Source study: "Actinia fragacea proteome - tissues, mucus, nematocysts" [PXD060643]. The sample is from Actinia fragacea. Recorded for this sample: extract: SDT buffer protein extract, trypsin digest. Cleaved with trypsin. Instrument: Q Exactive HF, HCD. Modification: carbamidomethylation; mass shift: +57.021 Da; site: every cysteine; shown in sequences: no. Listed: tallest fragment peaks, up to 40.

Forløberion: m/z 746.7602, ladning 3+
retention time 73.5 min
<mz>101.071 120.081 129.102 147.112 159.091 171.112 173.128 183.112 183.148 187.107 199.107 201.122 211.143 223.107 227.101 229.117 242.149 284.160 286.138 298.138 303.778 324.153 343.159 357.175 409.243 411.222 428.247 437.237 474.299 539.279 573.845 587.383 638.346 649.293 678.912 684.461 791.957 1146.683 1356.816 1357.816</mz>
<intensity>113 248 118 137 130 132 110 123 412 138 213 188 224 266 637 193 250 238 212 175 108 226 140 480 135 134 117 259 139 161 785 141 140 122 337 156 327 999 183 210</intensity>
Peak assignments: 147.112 [y1 +K] | 684.461 [y6] | 1146.683 [y10] | 573.845 [y10++] | 1356.816 [y12 +PI] | 678.912 [y12++] | 791.957 [y14++ +PE] | 242.149 [b3 +AGL] | 357.175 [b4 +D] | 129.102 [y1-H2O] | 539.279 [b6-H2O] | 638.346 [b7-H2O] | 101.071 [a2] | 171.112 [int(GL)] | 173.128 [int(VT-CO)] | 183.112 [int(VT-H2O)] | 183.148 [int(PI-CO)] | 199.107 [int(PE-CO)] | 201.122 [int(VT)] | 211.143 [int(PI)] | 227.101 [int(PE)] | 229.117 [int(LD)] | 286.138 [int(GLD)] | 324.153 [int(PEP)] | 437.237 [int(PEPI)] | 1357.816 [y12 13C]
Top hit: AGLDVTVPEPIPLDHPLLTLK
Match probability: 0.90
Mods: none; Formula: C104H172N24O30; Calculated monoisotopic mass: 2237.2671 Da; Error: -3.7 ppm; Matched intensity: 77%; Bonds covered: 7 of 20; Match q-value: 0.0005; Measured neutral mass: 2237.259 Da; Cleavage: one end was not made by the enzyme; Order taken from the database: A1-L3, V5-V7, P8-E9, P10-I11, P12-H15, P16-L20